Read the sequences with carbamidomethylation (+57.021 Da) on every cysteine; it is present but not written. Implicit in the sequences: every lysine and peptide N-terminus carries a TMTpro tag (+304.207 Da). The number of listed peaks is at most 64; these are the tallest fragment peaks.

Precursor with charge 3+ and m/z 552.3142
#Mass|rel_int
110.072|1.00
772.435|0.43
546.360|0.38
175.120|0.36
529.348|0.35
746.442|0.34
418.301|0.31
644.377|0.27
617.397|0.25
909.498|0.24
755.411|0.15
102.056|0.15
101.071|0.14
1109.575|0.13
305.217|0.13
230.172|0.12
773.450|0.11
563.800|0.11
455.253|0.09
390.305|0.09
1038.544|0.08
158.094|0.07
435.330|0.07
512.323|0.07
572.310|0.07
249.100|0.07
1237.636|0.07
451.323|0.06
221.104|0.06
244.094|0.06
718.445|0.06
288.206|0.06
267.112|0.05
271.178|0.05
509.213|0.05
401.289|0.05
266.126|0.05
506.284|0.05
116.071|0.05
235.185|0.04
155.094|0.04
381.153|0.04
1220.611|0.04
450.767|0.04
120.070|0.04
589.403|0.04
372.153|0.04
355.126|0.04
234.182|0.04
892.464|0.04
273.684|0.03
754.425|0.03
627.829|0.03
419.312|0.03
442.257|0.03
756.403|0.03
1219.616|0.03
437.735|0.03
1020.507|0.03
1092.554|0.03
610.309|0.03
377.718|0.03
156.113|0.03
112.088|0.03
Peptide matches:
* LQAEHQDQLLR (99%)
PTMs: only the fixed ones
Molecular formula: C65[13C]7H120N20[15N]2O22
Calculated mass: 1653.9123 Da
Precursor error: +5.1 ppm
Share of listed intensity explained: 86%
Bond coverage: 10 of 10
Measured neutral mass: 1653.921 Da
Stretches of unproven order: none
Fragment ions: 101.071 = Imm-Q | 102.056 = Imm-E | 110.072 = Imm-H | 112.088 = Imm-R-NH3 | 158.094 = y1-NH3 | 175.120 = y1 | 244.094 = internal QD | 249.100 = internal EH-H2O | 266.126 = internal HQ | 267.112 = internal EH | 271.178 = y2-NH3 | 288.206 = y2 | 305.217 = intact tag | 372.153 = internal QDQ | 377.718 = y6-H2O++ | 381.153 = internal HQD | 390.305 = a1 | 401.289 = y3 | 418.301 = b1 | 442.257 = b5++ | 455.253 = y7++ | 506.284 = b6++ | 509.213 = internal HQDQ | 512.323 = y4-NH3 | 529.348 = y4 | 546.360 = b2 | 563.800 = b7++ | 589.403 = a3 | 617.397 = b3 | 627.829 = b8++ | 644.377 = y5 | 718.445 = a4 | 746.442 = b4 | 754.425 = y6-H2O | 755.411 = y6-NH3 | 772.435 = y6 | 892.464 = y7-NH3 | 909.498 = y7 | 1038.544 = y8 | 1092.554 = y9-NH3 | 1109.575 = y9 | 1219.616 = y10-H2O | 1220.611 = y10-NH3 | 1237.636 = y10

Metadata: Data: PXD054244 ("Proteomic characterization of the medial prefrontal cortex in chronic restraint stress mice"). The origin of the sample is Mus musculus. Protein cleavage by trypsin. The instrument in this experiment was Orbitrap Fusion Lumos.